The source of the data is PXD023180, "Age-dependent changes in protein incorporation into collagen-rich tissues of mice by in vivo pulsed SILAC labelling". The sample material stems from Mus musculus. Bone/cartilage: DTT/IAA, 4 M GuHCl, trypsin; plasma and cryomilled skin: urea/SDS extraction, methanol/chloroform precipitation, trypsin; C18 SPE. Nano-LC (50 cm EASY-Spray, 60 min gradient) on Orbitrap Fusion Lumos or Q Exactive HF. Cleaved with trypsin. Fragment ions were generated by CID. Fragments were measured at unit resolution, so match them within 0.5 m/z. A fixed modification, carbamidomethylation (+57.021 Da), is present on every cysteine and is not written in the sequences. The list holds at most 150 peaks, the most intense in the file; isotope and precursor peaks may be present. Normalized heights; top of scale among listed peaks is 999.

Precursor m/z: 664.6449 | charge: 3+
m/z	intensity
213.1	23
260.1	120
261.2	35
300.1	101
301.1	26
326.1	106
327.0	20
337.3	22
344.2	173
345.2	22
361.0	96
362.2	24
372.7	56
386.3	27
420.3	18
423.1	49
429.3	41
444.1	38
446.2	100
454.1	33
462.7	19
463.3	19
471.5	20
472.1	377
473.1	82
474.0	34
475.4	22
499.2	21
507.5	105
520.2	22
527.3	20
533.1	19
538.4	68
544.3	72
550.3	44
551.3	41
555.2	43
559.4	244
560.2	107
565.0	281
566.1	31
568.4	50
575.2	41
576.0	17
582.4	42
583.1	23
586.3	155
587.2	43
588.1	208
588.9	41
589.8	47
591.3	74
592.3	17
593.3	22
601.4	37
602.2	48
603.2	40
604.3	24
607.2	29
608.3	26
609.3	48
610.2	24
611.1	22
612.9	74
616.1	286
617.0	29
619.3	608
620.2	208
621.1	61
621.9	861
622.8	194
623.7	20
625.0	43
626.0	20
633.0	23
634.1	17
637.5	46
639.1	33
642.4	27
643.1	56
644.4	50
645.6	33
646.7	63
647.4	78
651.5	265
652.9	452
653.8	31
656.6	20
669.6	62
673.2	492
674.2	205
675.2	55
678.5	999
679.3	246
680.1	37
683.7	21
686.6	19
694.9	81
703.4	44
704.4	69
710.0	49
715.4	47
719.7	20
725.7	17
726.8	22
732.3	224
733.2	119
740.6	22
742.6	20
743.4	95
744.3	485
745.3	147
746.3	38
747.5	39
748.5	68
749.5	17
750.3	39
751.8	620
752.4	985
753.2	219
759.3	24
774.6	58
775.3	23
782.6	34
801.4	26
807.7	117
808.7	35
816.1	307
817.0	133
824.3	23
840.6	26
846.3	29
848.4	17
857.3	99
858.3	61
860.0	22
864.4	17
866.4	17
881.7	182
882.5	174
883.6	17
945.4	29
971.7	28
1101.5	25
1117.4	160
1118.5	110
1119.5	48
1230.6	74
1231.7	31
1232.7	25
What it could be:
  ETMQFLNDRLASYM[Oxidation]EK - confident
Mass error: +0.0 ppm
Explained intensity: 53%
Bond coverage: 12 of 15
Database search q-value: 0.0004
Neutral mass: 1990.913 Da
What each peak is:
678.5,y11^2
621.9,y10^2 or y15^3
751.8,y12^2
619.3,b5-H2O
673.2,y5
744.3,y6
472.1,b4-H2O
816.1,y13^2
565.0,y9^2
651.5,b11-H2O^2
559.4,b9-H2O^2
732.3,b6-H2O
588.1,y14^3
620.2,b5-H2O isotope
674.2,y5 isotope
881.7,y14^2
344.2,b3-H2O
1117.4,b9-H2O
586.3,y4
745.3,y6 isotope
733.2,b6-H2O isotope
1118.5,b9-H2O isotope
507.5,y8^2
857.3,y7
473.1,b4-H2O isotope
694.9,b12-H2O^2
858.3,y7 isotope
423.1,y3
587.2,y4 isotope
750.3,b6